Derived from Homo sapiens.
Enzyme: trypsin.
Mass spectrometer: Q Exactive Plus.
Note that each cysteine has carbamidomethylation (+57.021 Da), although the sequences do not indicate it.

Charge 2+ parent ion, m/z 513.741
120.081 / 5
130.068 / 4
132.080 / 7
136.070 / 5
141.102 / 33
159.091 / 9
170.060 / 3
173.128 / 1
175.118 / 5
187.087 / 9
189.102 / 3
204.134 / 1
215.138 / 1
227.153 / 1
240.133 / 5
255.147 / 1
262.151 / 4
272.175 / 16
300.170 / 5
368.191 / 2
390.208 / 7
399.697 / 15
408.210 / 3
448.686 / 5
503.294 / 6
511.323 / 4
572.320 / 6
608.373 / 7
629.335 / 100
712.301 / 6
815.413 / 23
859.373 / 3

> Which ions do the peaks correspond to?
175.118 -> y1+ +R, 262.151 -> y2+ +S, 390.208 -> y3+ +Q, 503.294 -> y4+ +I, 300.170 -> b2+ +LW, 572.320 -> y5-H3PO4+, 629.335 -> y6-H3PO4+, 815.413 -> y7-H3PO4+, 408.210 -> y7-H3PO4++, 448.686 -> y7-NH3++, 272.175 -> a2+, 159.091 -> W immonium

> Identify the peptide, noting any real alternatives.
* LWGS(ph)IQSR - 99%

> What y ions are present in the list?
y1, y2, y3 and y4.

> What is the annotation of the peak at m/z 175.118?
The ion y1+ gives the peak at m/z 175.118; it corresponds to the last residue (R), charge 1+.

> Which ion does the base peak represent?
At m/z 629.335: y6-H3PO4+, corresponding to the last 6 residues (GSIQSR), charge 1+ after loss of phosphoric acid.